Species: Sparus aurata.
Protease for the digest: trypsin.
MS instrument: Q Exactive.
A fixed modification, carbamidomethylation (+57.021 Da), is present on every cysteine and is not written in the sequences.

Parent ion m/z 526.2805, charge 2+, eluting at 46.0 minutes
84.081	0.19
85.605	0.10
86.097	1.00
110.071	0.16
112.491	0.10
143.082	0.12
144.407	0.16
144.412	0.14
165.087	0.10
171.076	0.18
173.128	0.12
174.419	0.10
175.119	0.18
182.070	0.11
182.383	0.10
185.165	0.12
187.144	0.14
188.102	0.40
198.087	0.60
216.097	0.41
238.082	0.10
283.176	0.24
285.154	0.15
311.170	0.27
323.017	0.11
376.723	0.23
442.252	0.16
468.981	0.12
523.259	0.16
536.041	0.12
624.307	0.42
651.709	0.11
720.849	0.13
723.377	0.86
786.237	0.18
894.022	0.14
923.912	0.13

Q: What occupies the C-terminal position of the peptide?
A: R, arginine.

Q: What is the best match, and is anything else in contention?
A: NTIVTSFNR
Reliability: 0.99

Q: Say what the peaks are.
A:
- 86.097: immonium L/I
- 175.119: y(1)
- 188.102: a(2)
- 198.087: b(2)-H2O
- 216.097: b(2)
- 311.170: b(3)-H2O
- 523.259: y(4)
- 624.307: y(5)
- 723.377: y(6)